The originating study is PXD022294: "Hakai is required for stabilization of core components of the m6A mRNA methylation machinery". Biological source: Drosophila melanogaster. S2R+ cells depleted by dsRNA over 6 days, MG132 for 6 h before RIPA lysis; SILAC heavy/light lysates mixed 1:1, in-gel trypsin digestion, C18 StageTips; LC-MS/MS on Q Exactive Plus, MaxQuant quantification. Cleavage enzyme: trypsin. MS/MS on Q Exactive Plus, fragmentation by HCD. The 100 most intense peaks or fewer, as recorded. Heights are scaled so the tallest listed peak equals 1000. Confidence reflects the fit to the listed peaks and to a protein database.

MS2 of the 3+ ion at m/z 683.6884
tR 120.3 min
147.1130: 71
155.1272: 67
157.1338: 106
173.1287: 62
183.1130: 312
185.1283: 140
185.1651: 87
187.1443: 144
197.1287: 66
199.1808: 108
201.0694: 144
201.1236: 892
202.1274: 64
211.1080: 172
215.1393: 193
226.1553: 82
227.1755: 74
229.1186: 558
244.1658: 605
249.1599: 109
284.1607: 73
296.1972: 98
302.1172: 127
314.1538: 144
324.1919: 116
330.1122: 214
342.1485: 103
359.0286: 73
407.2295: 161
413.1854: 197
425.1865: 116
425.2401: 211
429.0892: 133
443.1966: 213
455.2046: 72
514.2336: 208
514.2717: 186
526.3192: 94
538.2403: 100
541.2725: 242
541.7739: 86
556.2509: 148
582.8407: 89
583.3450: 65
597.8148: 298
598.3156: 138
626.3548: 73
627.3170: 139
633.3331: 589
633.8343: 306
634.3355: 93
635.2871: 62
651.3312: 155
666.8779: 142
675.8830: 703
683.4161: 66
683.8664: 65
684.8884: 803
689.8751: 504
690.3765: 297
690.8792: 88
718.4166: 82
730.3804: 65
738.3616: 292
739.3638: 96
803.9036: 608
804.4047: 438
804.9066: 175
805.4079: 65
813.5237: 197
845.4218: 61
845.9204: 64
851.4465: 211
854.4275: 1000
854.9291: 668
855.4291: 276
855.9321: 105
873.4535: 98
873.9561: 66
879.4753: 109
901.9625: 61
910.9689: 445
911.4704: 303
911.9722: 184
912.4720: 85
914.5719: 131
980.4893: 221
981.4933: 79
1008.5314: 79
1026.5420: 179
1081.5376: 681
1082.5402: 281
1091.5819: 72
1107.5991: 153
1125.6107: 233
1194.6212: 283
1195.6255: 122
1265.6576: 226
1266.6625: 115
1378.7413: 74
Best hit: EVITC[Nethylmaleimide]LAITELSHGSNTK[Label:13C(6)15N(2)]
Certainty: 0.99
Monoisotopic mass: 2048.0340 Da
Bonds covered: 13 of 17
Observed mass: 2048.043 Da
Residues whose order the peaks leave open: E1-V2, G14-T17
Labelled peaks: y15^2 at 854.4275; a2 at 201.1236; y10 at 1081.5376; y15^2 isotope at 854.9291; y14^2 at 803.9036; y12^2 at 633.3331; b2 at 229.1186; y13^2 at 689.8751; y16^2 at 910.9689; y14^2 isotope at 804.4047; y12^2 isotope at 633.8343; y16^2 isotope at 911.4704; y11^2 at 597.8148; y13^2 isotope at 690.3765; y7 at 738.3616; y11 at 1194.6212; y10 isotope at 1082.5402; y15^2 2nd isotope at 855.4291; y10^2 at 541.2725; y12 at 1265.6576; y9 at 980.4893; int TC[Nethylmaleimide] at 330.1122; int ITC[Nethylmaleimide] at 443.1966; y8 at 851.4465; b4-H2O at 425.2401; int TC[Nethylmaleimide]LA at 514.2336; int C[Nethylmaleimide]LA at 413.1854; int IT at 215.1393; y5 at 514.2717; y16^2 2nd isotope at 911.9722; y14^2 2nd isotope at 804.9066; b2-H2O at 211.1080; y6 at 651.3312; int IT-CO at 187.1443; int C[Nethylmaleimide]L-CO at 314.1538; int LA at 185.1283; y11^2 isotope at 598.3156; int TC[Nethylmaleimide]-CO at 302.1172; y11 isotope at 1195.6255; int ITC[Nethylmaleimide]-H2O at 425.1865; b3-H2O at 324.1919; y12 isotope at 1266.6625; int LA-CO at 157.1338; y15^2 3rd isotope at 855.9321; int C[Nethylmaleimide]L at 342.1485; y7 isotope at 739.3638; y12^2 2nd isotope at 634.3355; y13^2 2nd isotope at 690.8792; y10^2 isotope at 541.7739; y16^2 3rd isotope at 912.4720; y9 isotope at 981.4933; y13 at 1378.7413; y1 at 155.1272; int IT-H2O at 197.1287; y14^2 3rd isotope at 805.4079; a2 isotope at 202.1274; y15-H2O^2 isotope at 845.9204; y15-H2O^2 at 845.4218; y16-H2O^2 at 901.9625